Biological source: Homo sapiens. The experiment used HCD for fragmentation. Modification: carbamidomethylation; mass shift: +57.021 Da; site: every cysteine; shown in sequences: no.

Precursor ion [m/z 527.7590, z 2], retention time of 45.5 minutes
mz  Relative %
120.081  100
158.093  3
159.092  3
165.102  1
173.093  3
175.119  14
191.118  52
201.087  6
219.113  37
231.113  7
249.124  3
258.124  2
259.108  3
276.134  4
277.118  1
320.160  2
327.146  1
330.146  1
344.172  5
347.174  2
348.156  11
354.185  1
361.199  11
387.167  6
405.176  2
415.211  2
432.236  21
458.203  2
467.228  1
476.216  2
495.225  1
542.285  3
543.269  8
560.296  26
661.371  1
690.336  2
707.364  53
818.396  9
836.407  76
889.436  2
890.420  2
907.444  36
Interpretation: FAEFQAWR
How sure: secure
Lower-ranked matches: none close
Elemental formula: C51H67N13O12 | Monoisotopic mass: 1053.5032 Da | Error: +0.2 ppm | Matched intensity: 98% | Cleavages seen: 7 of 7 | Protein match: Guanine nucleotide exchange factor for Rab-3A (RAB3IL1, Q8TBN0) | Residues: 225-232 | Organism: Homo sapiens | Observed mass: 1053.503 Da | Residues the ladder does not order: none
Assigned peaks:
120.081 immonium F
836.407 y6
707.364 y5
191.118 a2
219.113 b2
907.444 y7
560.296 y4
432.236 y3
175.119 y1
361.199 y2
348.156 b3
818.396 y6-H2O
543.269 y4-NH3
201.087 int. AE
387.167 int. EFQ-H2O
344.172 y2-NH3
276.134 int. FQ
249.124 int. EF-CO
259.108 int. EF-H2O
173.093 int. AE-CO
542.285 y4-H2O
159.092 immonium W
158.093 y1-NH3
258.124 int. AW
415.211 y3-NH3
690.336 y5-NH3
476.216 int. AEFQ
889.436 y7-H2O
320.160 a3
347.174 int. FQA
405.176 int. EFQ
890.420 y7-NH3
330.146 b3-H2O
354.185 y5 2+
467.228 a4
495.225 b4
277.118 int. EF